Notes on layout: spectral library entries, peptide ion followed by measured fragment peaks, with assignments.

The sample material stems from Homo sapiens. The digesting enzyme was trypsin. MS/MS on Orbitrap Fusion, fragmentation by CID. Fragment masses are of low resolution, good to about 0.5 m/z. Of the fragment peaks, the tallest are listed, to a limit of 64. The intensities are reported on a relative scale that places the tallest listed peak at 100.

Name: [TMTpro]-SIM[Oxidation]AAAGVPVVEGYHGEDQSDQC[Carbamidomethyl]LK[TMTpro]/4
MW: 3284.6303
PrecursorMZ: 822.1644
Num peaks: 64
326.78 7
362.15 6
362.91 5
397.85 12 b5 2+
433.36 13 y1-H2O or b6 2+
451.36 24 y1
452.44 6 y1 13C
461.92 42 b7 2+
462.96 3
505.34 4 b2
511.47 23 b8 2+
527.83 3 y6 2+
564.45 21 y2
565.41 6 y2 13C
616.53 3
652.33 3 b3
703.63 6
704.42 6
723.48 4
724.51 9 y3
749.99 6
756.03 41 y17 3+
757.04 6
771.63 3
773.92 3
780.34 3
794.67 3
809.61 3
812.33 3
855.14 8
860.93 5
865.53 4 b6
878.04 15
878.84 3
902.36 8
903.18 5
908.35 45
908.98 31
915.91 18
921.22 9 y13 2+
922.36 10
923.39 4
940.59 4
946.21 13
985.73 4 y14 2+
995.36 13 b17 2+
996.15 4
1021.62 19 b8
1022.60 10 b8 13C
1023.55 3
1052.87 3
1116.52 4 b19 2+
1117.32 13
1124.42 13
1125.38 5
1133.35 100 y17 2+
1134.09 40
1134.74 9
1160.58 7
1211.35 8 y19 2+
1212.26 5
1218.32 8
1281.96 6
1282.77 3
ID confidence: 99%

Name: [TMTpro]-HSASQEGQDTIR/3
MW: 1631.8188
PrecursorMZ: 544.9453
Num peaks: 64
207.63 7
221.82 5 b1 2+
222.97 10
255.96 9
265.22 12 b2 2+
288.21 6 y2
291.75 18
300.77 17 b3 2+
322.25 17
323.28 11
334.15 8
335.24 7
344.17 12 b4 2+
389.25 12 y3
394.22 6
399.22 25
399.82 7
408.36 22 b5 2+
442.35 17 b1
458.96 11
463.64 8
464.55 10
465.23 7
472.89 68 b6 2+
474.13 6
482.17 6
490.50 5
492.53 5
499.99 5
501.13 16
504.33 13 y4
505.29 7
508.76 13
509.81 31
512.39 13
513.30 9
517.37 19 y9 2+
522.75 8
523.50 9
524.52 6
525.33 7
526.68 14
527.30 52
528.37 9
529.26 6
531.35 6
533.04 38
533.80 13
534.79 9
536.01 40
539.14 100 prec-H2O 3+
565.53 9 b8 2+
600.30 16 b3
601.30 5 b3 13C
614.30 6
622.99 19 b9 2+
632.47 7 y5
687.43 8 b4
689.43 47 y6
690.33 13 y6 13C
818.42 25 y7
819.49 12 y7 13C
946.40 6 y8
1033.53 12 y9
ID confidence: 99%

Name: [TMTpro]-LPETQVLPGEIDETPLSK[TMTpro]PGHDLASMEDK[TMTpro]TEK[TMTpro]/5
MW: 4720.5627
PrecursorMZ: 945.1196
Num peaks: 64
310.16 1
364.41 2
418.28 6 b1
428.19 4
437.39 3
438.24 1
486.89 8 b6 2+
543.45 2
557.30 2
614.76 1
644.55 4 b3
722.82 1
724.84 3
736.86 1
742.38 2
782.70 2
811.27 1
839.65 1
862.51 1
867.16 2
873.60 5 b5
874.50 2 b5 13C
880.32 2
886.11 2
896.09 2
905.81 2
910.37 60
911.47 3
917.62 2
924.29 2
927.56 2
934.00 3
934.92 1
966.20 11 y18 3+
967.19 1
972.60 5 b6
973.70 2 b6 13C
999.84 8
1042.97 5
1077.21 3
1081.24 7
1081.85 6
1083.80 7 y14 2+
1084.77 3
1085.74 15 b7
1086.78 8 b7 13C
1087.76 1
1113.65 1
1118.97 11 y22 3+
1141.40 1
1142.61 2
1156.14 1
1161.71 3 y23 3+
1165.30 1
1181.03 6
1207.32 6
1208.12 1
1212.99 27 y25 3+
1213.60 100
1214.78 4
1251.15 10 y26 3+
1251.84 2
1262.98 1
1284.03 2
ID confidence: 98%